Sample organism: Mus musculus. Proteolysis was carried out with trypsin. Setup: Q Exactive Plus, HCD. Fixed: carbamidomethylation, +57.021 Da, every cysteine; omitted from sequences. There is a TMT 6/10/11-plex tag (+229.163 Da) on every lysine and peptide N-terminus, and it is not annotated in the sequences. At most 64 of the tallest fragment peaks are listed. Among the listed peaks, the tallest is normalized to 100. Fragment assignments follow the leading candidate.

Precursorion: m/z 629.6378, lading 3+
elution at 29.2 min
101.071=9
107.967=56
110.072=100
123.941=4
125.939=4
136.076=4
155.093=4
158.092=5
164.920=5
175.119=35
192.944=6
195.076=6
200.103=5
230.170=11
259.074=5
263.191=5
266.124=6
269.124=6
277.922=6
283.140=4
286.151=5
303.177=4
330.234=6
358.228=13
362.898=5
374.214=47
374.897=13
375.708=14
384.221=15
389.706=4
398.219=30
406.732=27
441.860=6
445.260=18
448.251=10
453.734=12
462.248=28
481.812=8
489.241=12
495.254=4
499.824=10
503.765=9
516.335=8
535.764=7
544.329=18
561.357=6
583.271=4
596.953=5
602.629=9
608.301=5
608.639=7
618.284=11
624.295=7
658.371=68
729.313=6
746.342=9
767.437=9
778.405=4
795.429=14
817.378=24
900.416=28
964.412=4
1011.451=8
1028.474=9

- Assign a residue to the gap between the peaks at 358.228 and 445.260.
  The observed gap, 87.032, agrees with the residue mass of serine (S), 87.032.

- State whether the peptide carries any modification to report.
  Yes: oxidation on M7.

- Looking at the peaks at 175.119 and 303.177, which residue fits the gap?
  The observed gap, 128.058, agrees with the residue mass of glutamine (Q), 128.059.

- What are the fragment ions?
  175.119	y1 +R
303.177	y2 +Q
374.214	y3 +A
489.241	y4 +D
618.284	y5 +E
746.342	y6 +Q
817.378	y7 +A
964.412	y8 +M[Oxidation]
358.228	b1 +Q
445.260	b2 +S
544.329	b3 +V
658.371	b4 +N
795.429	b5 +H
398.219	b5++
462.248	b6++ +Q
535.764	b7++ +M[Oxidation]
158.092	y1-NH3
286.151	y2-NH3
729.313	y6-NH3
900.416	y8-CH4SO
1028.474	y9-CH4SO
778.405	b5-NH3
389.706	b5-NH3++
453.734	b6-NH3++
330.234	a1
516.335	a3
767.437	a5
608.301	prec-CH4SO+++
200.103	int(AQ)
266.124	int(HQ)
101.071	immonium Q
110.072	immonium H
230.170	cleaved tag
608.639	prec-CH4SO+++ 13C

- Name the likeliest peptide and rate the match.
  QSVNHQM[Oxidation]AQEDAQR, high

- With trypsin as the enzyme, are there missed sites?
  There are none.

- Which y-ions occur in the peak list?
  y1, y2, y3, y4, y5, y6, y7 and y8.

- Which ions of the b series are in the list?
  b1, b2, b3, b4, b5, b6 and b7.

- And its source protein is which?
  Annexin A7 (Anxa7, Q07076), residues 310 to 323.